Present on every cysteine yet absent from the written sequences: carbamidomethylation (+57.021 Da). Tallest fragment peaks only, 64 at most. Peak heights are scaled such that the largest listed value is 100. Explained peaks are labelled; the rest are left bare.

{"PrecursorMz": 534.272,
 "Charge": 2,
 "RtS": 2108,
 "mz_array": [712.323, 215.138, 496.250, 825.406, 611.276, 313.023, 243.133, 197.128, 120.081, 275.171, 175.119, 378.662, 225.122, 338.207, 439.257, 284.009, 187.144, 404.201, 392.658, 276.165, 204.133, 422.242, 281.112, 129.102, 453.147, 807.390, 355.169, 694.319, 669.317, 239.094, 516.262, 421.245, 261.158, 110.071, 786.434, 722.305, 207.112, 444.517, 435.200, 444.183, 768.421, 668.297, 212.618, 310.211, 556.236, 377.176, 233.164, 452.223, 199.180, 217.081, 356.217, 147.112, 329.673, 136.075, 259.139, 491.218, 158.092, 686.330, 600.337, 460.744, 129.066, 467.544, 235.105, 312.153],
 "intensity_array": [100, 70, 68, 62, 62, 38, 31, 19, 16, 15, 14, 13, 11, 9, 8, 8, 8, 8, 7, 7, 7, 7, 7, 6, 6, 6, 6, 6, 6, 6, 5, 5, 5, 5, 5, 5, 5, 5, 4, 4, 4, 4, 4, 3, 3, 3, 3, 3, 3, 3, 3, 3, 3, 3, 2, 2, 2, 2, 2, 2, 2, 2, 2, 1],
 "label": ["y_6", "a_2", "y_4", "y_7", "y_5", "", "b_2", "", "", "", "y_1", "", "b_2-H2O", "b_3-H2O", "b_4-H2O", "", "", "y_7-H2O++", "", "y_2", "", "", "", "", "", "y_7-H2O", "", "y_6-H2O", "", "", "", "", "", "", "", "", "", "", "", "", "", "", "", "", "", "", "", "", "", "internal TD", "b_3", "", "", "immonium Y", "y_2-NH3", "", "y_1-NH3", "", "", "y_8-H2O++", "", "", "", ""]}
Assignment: ELLTDGYTR
Reliability: 99%
Chemical formula: C46H74N12O17; Monoisotopic mass: 1066.5295 Da; Intensity explained: 64%; Source protein: Putative RNA-binding protein 15B (RBM15B, Q8NDT2); Position in protein: 511-519; Organism: Homo sapiens; Neutral mass: 1066.529 Da

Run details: organism=Homo sapiens. Precursors were fragmented using HCD.